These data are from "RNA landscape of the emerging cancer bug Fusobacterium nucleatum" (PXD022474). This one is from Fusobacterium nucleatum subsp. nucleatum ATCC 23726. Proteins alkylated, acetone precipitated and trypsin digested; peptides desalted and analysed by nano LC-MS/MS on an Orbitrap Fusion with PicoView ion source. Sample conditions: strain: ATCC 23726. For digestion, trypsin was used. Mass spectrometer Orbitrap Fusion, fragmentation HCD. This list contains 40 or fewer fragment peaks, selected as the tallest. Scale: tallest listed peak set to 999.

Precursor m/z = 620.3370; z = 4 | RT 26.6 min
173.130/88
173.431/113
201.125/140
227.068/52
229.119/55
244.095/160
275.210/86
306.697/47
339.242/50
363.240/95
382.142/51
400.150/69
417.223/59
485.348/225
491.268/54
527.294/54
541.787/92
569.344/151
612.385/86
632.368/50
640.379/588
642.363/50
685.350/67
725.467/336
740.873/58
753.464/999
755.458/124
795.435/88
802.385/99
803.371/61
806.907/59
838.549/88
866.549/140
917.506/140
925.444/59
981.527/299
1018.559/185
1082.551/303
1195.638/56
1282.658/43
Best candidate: IIRGEALIDQSSITGEYM(+15.99)PIKK - 0.99
Mods: oxidation on M18 | Formula: C109H184N28O35S | Explained intensity: 83% | Backbone bonds with an ion: 13 of 21 | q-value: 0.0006 | Protein: Heavy metal translocating P-type ATPase (HMPREF0397_1123, D5RD38) | Taxon: Fusobacterium nucleatum | Observed mass: 2477.319 Da | Stretches of unproven order: I1-E5, D9-Q10, G15-E16, P19-I20
Labelled peaks:
mz,ion
753.464,b7
640.379,b6
725.467,a7
1082.551,y9
981.527,y8
485.348,y4
1018.559,y9-CH4SO
244.095,internal DQ
569.344,b5
917.506,y8-CH4SO
866.549,b8
201.125,internal SI
541.787,y9++
795.435,y6
173.130,internal SI-CO
838.549,a8
612.385,a6
275.210,y2
685.350,y12++
806.907,y14++
740.873,y13-NH3++
1195.638,y10
229.119,internal ID
642.363,b12++
339.242,internal PIK
632.368,y5
1282.658,y11